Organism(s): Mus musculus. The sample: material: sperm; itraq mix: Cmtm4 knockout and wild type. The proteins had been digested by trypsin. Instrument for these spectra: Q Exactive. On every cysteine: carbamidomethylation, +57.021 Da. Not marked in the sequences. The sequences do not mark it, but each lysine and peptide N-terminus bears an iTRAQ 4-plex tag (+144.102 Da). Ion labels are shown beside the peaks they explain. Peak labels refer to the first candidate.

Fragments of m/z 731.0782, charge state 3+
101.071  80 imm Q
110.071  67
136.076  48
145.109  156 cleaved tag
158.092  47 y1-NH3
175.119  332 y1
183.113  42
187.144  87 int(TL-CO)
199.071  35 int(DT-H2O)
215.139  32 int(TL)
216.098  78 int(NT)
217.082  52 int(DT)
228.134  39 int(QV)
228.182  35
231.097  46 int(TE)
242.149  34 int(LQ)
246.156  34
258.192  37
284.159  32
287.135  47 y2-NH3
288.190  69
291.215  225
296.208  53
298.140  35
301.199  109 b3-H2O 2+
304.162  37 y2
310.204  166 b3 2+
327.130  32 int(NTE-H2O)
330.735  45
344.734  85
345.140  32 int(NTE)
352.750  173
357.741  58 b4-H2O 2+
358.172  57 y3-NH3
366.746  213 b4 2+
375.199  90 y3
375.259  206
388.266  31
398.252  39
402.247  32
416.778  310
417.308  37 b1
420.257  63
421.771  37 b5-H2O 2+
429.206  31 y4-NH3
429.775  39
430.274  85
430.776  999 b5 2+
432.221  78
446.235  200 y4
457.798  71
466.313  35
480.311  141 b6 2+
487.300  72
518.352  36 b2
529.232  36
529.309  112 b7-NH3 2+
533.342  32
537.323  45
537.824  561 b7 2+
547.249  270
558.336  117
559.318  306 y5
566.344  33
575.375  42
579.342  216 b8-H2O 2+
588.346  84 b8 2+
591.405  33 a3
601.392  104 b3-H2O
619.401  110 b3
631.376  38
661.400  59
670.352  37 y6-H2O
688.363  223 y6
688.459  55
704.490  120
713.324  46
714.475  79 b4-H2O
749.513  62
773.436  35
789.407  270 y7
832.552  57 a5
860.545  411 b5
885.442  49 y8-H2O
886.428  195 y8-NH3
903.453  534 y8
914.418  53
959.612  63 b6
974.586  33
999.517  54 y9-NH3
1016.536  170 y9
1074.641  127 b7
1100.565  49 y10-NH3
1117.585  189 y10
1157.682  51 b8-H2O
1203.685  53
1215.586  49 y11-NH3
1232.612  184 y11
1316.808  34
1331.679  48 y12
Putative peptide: KTTLQVDTLNTELAAER (prob. 99%)
Mods: only the fixed ones
Calculated monoisotopic mass: 2190.2099 Da
Species: Mus musculus
Precursor neutral mass: 2190.213 Da